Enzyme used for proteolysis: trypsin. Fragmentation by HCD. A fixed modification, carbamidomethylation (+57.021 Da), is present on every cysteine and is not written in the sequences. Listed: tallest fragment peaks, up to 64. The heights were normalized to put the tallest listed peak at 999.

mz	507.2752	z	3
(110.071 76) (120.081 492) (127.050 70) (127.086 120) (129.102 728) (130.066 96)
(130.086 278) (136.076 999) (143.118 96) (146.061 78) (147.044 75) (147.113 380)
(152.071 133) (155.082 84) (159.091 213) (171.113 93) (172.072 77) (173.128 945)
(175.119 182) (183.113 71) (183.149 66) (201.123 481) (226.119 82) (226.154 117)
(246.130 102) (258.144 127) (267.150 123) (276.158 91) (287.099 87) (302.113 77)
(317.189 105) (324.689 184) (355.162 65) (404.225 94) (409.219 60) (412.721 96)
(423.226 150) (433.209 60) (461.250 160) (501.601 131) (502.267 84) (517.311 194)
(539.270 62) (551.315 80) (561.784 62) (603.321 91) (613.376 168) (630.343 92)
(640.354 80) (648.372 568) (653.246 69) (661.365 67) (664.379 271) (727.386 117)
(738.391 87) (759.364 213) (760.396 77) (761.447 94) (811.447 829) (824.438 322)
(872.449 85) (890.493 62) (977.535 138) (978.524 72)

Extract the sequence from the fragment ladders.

The precursor appears at m/z 507.2752 with charge 3+; its neutral mass is 1518.804 Da.

y ions: C-terminus first, starting mass water plus a proton (19.018):
y1 147.113: +128.095 = K
y2 276.158: +129.045 = E
y3 423.226: +147.068 = F
y4 551.315: +128.089 = K
y5 648.372: +97.057 = P
y6 761.447: +113.075 = L/I
y7 890.493: +129.046 = E
y8 977.535: +87.042 = S
Final y -> MH+: 542.28 = residues left unassigned

From a start of one proton (1.007), the b ions read from the N-terminal end:
b 759.364: +758.357 = residues left unassigned
b 872.449: +113.085 = L/I

Partial sequence: [542.28]SELPKFEK. Mass does not tell L from I, so L stands for either.

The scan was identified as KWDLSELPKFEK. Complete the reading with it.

542.28 = KWDL (calculated 542.285)
The peptide's calculated mass is 1518.808 Da.

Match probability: 99%
Assignments:
ion	m/z
y1	147.11
y2	276.16
y3	423.23
y4	551.32
y5	648.37
y5^2	324.69
y6	761.45
y7	890.49
y8	977.54
y10^2	603.32
b6	759.36
b7	872.45
y1-H2O	129.10
y1-NH3	130.09
y2-H2O	258.14
y2-NH3^2	130.07
parent-NH3^3	501.60
int(PKFE)	502.27
Imm-F	120.08
Imm-W	159.09